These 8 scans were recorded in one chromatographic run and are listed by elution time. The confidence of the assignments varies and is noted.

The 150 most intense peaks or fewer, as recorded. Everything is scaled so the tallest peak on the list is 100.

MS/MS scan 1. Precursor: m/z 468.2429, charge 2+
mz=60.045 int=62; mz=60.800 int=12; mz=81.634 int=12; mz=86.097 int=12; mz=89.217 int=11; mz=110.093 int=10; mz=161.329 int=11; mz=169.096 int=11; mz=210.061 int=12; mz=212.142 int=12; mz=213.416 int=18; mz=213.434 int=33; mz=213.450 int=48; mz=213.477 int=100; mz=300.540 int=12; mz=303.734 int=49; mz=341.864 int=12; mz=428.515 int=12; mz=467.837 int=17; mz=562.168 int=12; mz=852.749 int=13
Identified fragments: none made
Best candidate: none found

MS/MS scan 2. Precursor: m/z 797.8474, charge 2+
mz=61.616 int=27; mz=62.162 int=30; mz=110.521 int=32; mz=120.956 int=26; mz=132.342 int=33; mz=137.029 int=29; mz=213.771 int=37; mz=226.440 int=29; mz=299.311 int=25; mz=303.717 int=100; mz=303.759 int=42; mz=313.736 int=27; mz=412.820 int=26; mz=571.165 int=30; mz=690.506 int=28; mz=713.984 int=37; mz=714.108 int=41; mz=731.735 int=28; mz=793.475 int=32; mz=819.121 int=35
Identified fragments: none made
Best candidate: no confident match

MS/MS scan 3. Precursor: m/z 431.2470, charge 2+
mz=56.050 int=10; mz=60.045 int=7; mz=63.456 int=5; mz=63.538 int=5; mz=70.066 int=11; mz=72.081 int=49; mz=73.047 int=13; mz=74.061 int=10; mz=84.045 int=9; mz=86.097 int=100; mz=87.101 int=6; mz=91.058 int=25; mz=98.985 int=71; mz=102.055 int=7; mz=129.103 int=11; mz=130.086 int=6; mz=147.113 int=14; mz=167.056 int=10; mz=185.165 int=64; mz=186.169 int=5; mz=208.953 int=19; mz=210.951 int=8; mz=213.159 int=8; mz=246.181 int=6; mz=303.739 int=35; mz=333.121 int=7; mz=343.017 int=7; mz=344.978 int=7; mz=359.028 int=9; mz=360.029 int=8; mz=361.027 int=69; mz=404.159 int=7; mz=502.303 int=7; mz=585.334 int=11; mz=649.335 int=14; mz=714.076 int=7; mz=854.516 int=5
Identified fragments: 147.113: y1 +K; 246.181: y2 +V; 502.303: y5 +NAA; 649.335: y6 +M[Oxidation]; 213.159: b2 +LV; 129.103: y1-H2O; 130.086: y1-NH3; 585.334: y6-CH4SO; 185.165: a2; 333.121: internal M[Oxidation]NA; 404.159: internal M[Oxidation]NAA; 72.081: Imm-V; 86.097: Imm-L/I; 87.101: Imm-L/I M+1; 186.169: a2 M+1
Best candidate: LVM[Oxidation]NAAVK
Reliability: likely

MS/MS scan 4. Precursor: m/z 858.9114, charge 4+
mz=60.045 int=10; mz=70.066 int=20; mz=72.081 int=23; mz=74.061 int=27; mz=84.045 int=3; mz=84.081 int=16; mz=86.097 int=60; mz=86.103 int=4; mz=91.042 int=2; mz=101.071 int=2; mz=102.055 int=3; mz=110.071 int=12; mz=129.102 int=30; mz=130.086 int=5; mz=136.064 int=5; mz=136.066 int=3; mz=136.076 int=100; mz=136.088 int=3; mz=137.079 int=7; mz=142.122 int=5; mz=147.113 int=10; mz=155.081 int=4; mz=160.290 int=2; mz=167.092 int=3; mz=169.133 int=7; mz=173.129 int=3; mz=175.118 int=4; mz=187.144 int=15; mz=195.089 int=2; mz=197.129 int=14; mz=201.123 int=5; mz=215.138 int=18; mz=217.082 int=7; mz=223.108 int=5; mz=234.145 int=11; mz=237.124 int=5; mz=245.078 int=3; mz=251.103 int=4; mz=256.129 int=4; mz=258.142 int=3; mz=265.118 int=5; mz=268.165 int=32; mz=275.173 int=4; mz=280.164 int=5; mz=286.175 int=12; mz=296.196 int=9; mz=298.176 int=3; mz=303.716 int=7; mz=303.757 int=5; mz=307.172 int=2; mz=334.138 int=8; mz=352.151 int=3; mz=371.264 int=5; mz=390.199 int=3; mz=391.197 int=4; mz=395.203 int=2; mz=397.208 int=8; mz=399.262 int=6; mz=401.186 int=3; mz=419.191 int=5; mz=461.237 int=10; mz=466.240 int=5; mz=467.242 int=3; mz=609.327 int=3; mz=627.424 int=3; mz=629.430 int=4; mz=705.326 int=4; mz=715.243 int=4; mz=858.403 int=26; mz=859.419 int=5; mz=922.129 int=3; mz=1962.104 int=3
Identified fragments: 147.113: y1 +K; 74.061: y1^2; 234.145: y2 +S; 397.208: y3 +Y; 705.326: y6 +GNH; 215.138: b2 +IT; 129.102: y1-H2O; 130.086: y1-NH3; 197.129: b2-H2O; 296.196: b3-H2O; 187.144: a2; 155.081: internal PG; 167.092: internal GH-CO; 173.129: internal TV-CO; 195.089: internal GH; 201.123: internal TV; 217.082: internal DT; 223.108: internal YS-CO; 237.124: internal TY-CO; 245.078: internal DE; 251.103: internal YS; 256.129: internal PGT; 258.142: internal VTG; 265.118: internal TY; 280.164: internal PVT-H2O; 298.176: internal PVT; 334.138: internal TYS-H2O; 352.151: internal TYS; 395.203: internal VTGH; 419.191: internal PGTY; 461.237: internal TYPV; 60.045: Imm-S; 70.066: Imm-P; 72.081: Imm-V; 84.045: Imm-E-H2O; 84.081: Imm-K-NH3; 86.097: Imm-L/I; 102.055: Imm-E; 110.071: Imm-H; 136.076: Imm-Y; 137.079: Imm-Y M+1
Best candidate: ITVTGHVDTTKPGTYPVTYSYTDETGNHYSK
Reliability: possible

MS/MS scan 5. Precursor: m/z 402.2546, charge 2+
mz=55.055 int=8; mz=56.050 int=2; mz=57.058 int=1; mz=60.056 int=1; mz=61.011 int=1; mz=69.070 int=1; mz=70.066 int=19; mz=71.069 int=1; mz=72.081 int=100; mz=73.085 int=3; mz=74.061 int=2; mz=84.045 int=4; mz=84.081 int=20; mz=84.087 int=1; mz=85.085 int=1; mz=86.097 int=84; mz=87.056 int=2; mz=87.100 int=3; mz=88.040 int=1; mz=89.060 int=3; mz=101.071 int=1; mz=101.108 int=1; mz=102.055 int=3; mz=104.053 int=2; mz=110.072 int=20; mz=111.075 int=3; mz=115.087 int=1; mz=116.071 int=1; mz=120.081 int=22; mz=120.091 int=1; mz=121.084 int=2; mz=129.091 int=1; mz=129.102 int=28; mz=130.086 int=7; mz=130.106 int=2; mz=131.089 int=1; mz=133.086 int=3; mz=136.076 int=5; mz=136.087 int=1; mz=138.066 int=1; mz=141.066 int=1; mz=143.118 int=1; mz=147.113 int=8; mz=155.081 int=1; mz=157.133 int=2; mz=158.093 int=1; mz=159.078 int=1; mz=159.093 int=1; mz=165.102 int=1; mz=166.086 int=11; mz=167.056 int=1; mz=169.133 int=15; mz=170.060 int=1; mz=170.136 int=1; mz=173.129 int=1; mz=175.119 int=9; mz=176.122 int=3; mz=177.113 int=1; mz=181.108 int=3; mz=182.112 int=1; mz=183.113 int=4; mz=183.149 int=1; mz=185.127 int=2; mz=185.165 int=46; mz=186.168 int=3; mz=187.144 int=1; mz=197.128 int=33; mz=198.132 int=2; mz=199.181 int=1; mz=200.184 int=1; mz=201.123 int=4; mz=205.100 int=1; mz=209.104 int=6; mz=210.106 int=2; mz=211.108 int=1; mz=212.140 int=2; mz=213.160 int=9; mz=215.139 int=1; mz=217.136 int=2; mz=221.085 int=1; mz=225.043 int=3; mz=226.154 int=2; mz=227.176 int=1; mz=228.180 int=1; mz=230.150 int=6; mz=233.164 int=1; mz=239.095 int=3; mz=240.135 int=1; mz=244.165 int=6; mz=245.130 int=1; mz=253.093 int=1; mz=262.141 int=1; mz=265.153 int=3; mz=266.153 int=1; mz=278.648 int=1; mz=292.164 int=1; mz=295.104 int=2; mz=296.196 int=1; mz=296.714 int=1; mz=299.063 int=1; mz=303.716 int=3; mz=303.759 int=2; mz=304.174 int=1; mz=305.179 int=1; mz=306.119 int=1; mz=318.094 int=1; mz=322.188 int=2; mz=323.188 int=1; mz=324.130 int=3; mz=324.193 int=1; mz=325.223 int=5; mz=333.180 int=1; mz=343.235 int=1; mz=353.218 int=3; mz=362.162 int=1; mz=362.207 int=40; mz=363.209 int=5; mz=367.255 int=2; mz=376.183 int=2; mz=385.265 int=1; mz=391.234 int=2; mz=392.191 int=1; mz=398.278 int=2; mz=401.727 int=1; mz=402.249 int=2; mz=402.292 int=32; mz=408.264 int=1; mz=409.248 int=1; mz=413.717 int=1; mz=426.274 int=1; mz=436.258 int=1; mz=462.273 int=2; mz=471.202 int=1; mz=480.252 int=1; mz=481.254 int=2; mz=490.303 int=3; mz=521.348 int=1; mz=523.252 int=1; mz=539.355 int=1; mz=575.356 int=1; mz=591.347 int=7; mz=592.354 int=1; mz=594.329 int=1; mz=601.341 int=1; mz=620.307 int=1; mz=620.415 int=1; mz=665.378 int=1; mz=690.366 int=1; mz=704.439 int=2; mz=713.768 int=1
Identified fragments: 166.086: y1 +F; 265.153: y2 +V; 362.207: y3 +P; 490.303: y4 +K; 591.347: y5 +T; 704.439: y6 +L; 213.160: b2 +VL; 539.355: b5 +TKP; 296.196: b3-H2O; 521.348: b5-H2O; 620.415: b6-H2O; 185.165: a2; 169.133: internal PV-CO; 187.144: internal LT-CO; 197.128: internal PV; 212.140: internal TK-H2O; 215.139: internal LT; 226.154: internal KP; 230.150: internal TK; 325.223: internal KPV; 343.235: internal LTK; 426.274: internal TKPV; 70.066: Imm-P; 72.081: Imm-V; 74.061: Imm-T; 84.081: Imm-K-NH3; 86.097: Imm-L/I; 101.108: Imm-K; 120.081: Imm-F; 71.069: Imm-P M+1; 73.085: Imm-V M+1; 85.085: Imm-K-NH3 M+1; 87.100: Imm-L/I M+1; 121.084: Imm-F M+1; 170.136: internal PV-CO M+1; 186.168: a2 M+1; 198.132: internal PV M+1; 363.209: y3 M+1; 592.354: y5 M+1
Best candidate: VLTKPVF
Reliability: likely

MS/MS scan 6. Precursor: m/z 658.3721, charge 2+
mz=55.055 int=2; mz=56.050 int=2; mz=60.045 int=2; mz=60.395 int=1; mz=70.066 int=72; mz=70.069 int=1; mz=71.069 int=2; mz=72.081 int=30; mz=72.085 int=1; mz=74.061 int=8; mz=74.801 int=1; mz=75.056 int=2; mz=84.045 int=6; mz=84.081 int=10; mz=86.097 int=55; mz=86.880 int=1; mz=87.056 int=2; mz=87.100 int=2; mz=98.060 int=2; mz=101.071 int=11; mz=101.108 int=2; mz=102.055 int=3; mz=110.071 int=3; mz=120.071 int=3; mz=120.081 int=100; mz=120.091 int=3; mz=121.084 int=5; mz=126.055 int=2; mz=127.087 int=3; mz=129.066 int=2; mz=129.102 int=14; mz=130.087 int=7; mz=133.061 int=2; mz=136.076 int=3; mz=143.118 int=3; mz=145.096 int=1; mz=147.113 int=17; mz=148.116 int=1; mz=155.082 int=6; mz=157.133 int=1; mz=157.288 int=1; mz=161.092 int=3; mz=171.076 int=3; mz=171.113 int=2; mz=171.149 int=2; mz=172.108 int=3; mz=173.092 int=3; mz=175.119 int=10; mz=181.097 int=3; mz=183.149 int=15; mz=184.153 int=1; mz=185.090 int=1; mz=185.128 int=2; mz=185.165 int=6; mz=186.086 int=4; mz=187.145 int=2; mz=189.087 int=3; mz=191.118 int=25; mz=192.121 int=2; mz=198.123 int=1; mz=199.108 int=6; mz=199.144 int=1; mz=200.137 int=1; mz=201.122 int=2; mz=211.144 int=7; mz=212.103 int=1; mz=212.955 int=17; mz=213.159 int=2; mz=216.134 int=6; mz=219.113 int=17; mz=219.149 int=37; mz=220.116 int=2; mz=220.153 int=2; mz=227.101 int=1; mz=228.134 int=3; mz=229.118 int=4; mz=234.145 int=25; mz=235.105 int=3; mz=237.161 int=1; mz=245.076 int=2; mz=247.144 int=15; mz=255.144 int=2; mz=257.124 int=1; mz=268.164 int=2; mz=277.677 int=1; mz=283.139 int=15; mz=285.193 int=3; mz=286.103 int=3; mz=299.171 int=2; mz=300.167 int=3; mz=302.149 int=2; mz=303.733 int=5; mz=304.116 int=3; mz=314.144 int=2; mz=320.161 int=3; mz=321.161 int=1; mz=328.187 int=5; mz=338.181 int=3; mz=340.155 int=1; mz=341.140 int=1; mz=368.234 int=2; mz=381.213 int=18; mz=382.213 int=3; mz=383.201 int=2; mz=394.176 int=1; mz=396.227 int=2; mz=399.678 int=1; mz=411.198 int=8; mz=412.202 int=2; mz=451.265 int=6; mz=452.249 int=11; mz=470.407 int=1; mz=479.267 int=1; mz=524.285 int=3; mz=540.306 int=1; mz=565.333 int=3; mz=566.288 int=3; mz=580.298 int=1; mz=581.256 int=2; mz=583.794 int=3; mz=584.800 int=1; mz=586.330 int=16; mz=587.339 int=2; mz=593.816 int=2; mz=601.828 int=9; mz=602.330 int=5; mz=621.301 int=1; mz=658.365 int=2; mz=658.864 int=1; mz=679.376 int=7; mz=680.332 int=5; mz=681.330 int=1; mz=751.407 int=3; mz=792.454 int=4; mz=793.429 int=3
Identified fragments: none made
Best candidate: not identified

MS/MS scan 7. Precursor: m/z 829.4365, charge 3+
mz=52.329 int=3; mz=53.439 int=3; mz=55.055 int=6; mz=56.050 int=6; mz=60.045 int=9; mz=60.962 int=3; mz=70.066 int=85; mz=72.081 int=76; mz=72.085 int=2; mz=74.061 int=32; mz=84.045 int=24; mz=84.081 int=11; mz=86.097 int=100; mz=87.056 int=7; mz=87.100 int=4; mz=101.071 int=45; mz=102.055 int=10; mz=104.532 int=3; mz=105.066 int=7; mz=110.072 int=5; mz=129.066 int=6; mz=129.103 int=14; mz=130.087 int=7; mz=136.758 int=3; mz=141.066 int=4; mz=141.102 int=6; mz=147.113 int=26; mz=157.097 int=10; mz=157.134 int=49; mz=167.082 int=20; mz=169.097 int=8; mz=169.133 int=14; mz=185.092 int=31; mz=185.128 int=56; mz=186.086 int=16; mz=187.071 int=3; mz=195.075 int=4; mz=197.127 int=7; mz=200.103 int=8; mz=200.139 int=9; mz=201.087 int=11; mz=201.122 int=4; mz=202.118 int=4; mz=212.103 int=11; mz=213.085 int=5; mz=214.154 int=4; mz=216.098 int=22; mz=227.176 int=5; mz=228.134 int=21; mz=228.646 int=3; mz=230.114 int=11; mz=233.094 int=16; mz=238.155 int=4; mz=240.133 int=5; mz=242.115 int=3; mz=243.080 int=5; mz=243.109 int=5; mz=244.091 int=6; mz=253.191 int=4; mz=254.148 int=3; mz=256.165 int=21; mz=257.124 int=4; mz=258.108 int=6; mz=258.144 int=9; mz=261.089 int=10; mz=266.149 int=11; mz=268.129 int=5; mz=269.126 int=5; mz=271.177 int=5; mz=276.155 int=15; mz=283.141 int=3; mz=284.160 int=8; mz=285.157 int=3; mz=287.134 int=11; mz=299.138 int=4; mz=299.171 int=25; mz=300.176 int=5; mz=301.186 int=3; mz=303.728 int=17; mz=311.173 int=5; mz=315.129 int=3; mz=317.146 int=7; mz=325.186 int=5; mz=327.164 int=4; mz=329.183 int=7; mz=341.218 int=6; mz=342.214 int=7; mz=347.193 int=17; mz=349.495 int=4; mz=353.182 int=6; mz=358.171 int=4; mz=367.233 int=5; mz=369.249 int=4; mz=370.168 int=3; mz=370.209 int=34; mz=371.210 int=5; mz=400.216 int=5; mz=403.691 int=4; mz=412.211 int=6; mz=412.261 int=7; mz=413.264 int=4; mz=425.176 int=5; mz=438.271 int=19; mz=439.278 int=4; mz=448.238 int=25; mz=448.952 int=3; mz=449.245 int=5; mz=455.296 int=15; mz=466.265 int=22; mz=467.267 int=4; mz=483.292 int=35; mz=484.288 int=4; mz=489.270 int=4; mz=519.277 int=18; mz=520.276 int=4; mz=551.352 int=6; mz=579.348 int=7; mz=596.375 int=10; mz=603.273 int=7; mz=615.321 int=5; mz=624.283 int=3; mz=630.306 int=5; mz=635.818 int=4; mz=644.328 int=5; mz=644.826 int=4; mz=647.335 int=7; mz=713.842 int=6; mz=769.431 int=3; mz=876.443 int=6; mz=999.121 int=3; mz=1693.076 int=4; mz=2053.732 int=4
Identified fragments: none made
Best candidate: no reliable match

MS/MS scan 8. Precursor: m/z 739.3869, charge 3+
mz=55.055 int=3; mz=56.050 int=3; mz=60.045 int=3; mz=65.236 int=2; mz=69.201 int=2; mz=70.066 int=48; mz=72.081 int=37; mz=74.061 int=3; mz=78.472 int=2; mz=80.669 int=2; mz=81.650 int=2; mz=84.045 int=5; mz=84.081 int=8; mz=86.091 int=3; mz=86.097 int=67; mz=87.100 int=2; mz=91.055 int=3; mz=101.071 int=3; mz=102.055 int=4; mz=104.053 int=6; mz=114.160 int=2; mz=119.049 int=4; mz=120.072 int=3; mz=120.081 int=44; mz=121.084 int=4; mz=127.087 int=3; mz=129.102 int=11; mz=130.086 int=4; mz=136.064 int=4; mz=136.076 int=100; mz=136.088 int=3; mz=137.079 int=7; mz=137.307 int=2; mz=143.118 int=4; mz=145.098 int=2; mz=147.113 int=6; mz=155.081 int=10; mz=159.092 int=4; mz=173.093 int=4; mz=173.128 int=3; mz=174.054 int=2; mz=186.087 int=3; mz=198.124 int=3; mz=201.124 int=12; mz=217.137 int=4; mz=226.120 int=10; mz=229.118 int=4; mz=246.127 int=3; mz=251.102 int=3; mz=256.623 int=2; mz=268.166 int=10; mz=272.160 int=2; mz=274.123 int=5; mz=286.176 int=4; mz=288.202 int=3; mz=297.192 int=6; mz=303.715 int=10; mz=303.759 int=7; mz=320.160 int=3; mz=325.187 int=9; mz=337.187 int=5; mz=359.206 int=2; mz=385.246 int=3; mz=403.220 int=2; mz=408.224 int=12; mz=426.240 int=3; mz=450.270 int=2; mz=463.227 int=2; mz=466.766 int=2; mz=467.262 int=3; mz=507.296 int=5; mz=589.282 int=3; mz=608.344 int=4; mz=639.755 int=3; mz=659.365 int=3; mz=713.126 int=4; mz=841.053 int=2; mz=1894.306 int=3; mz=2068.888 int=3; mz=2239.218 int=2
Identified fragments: none made
Best candidate: no peptide assigned

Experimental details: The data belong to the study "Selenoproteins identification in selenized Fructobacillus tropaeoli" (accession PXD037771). The analysed material came from Fructobacillus tropaeoli. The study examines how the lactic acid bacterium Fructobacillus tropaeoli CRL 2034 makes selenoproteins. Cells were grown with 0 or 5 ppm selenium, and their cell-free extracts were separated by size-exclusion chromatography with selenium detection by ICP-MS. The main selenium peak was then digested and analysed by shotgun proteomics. Digestion was done with trypsin. Data were collected with HCD fragmentation on Q Exactive HF.